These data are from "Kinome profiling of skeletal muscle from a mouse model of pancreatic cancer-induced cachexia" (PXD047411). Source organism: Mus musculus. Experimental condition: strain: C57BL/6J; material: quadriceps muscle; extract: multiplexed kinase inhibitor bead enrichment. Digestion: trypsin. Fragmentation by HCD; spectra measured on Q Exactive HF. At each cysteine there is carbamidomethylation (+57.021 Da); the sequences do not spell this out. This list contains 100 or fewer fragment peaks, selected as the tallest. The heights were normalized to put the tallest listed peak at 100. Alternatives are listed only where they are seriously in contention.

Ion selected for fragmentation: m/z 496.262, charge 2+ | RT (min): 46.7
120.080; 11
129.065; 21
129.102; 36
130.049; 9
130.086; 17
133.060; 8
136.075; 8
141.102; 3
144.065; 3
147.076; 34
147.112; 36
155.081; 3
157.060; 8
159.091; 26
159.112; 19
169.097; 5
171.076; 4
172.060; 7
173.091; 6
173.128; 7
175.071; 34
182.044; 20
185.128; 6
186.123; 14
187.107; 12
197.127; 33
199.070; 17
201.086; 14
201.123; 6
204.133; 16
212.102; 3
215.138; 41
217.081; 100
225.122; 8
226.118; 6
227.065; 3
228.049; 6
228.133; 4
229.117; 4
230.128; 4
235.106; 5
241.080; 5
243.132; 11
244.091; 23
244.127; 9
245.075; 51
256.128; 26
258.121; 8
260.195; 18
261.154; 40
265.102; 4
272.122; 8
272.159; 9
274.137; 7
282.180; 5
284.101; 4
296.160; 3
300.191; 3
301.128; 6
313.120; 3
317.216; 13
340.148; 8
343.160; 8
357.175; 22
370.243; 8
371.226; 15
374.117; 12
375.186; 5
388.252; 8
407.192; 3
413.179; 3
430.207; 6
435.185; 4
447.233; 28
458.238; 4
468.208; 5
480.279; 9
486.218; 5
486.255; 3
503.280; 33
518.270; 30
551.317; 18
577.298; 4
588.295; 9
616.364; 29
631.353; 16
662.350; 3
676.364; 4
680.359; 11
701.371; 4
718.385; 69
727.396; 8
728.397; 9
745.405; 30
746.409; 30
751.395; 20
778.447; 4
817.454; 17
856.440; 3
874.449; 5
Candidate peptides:
1) SSVSLAWNK (0.99)
Modified residues: none; Molecular formula: C44H70N12O14; Bond coverage: 7 of 8; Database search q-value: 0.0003; Taxon: Mus musculus; Residues whose order the peaks leave open: none
Ion assignments: y1-H2O = 129.102; y1-NH3 = 130.086; a2 = 147.076; y1 = 147.112; b2-H2O = 157.060; immonium W = 159.091; b2 = 175.071; y2-NH3 = 244.127; b3-H2O = 256.128; y2 = 261.154; SLA internal = 272.159; b3 = 274.137; VSL-H2O internal = 282.180; VSL internal = 300.191; b4-H2O = 343.160; VSLA internal = 371.226; y3-NH3 = 430.207; y3 = 447.233; SLAW internal = 458.238; y4 = 518.270; y5 = 631.353; y6 = 718.385; y7 = 817.454